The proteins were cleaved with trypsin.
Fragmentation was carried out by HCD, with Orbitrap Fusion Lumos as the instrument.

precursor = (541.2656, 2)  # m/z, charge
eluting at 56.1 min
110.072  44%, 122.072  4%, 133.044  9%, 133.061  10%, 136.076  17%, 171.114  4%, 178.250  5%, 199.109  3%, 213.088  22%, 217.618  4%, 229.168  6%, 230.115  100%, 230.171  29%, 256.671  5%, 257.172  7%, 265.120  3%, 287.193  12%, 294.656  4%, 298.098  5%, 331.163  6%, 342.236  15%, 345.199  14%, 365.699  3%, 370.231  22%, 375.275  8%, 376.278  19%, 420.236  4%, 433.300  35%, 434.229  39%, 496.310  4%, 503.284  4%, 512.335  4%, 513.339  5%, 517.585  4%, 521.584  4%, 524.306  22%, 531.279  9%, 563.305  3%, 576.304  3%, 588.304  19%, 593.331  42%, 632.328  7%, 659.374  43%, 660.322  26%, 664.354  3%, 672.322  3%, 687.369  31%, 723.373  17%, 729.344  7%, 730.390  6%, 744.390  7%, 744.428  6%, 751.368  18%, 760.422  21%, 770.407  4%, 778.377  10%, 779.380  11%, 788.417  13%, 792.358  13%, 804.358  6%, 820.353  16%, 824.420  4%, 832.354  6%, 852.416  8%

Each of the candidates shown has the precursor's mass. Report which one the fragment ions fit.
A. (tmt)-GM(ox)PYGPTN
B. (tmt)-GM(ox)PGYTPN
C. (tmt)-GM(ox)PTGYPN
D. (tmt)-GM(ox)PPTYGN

B: (tmt)-GM(ox)PGYTPN.

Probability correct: 98%
Explained peaks: 133.061 y1+, 136.076 Y immonium, 213.088 y2-NH3+, 230.115 y2+, 230.171 whole tag, 287.193 b1+, 331.163 y3+, 370.231 b2-CH4SO+, 434.229 b2+, 503.284 a3+, 524.306 b4-CH4SO+, 531.279 b3+, 588.304 b4+, 687.369 b5-CH4SO+, 723.373 a5+, 751.368 b5+, 788.417 b6-CH4SO+, 824.420 a6+, 852.416 b6+